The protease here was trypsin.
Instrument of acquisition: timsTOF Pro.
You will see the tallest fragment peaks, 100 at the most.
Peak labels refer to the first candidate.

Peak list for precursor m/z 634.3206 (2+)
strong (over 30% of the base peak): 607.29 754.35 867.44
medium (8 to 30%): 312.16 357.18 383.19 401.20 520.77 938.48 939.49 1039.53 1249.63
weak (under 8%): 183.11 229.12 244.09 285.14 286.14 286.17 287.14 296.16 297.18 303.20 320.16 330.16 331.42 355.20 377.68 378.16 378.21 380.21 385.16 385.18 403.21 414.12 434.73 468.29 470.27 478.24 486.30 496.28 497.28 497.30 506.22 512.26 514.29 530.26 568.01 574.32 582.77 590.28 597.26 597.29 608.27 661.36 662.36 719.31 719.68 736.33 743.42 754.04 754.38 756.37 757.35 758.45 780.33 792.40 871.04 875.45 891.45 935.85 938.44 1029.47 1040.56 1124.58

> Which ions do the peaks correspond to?
- b2+, 229.12
- b3-H2O+, 312.16
- b3+, 330.16
- y6++, 377.68
- internal FET, 378.16
- b4-H2O+, 383.19
- b4+, 401.20
- y4+, 478.24
- b5-H2O+, 496.28
- b5+, 514.29
- y5+, 607.29
- b6+, 661.36
- y6+, 754.35
- y7+, 867.44
- b8+, 891.45
- y8+, 938.48
- y9+, 1039.53

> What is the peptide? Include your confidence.
DLTALFETMAR, probability 99%

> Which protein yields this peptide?
YbjN domain-containing protein (CCNA_00867, A0A0H3C5S4), residues 74 to 84.

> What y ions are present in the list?
y4, y5, y6, y7, y8 and y9.

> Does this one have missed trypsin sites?
No, none.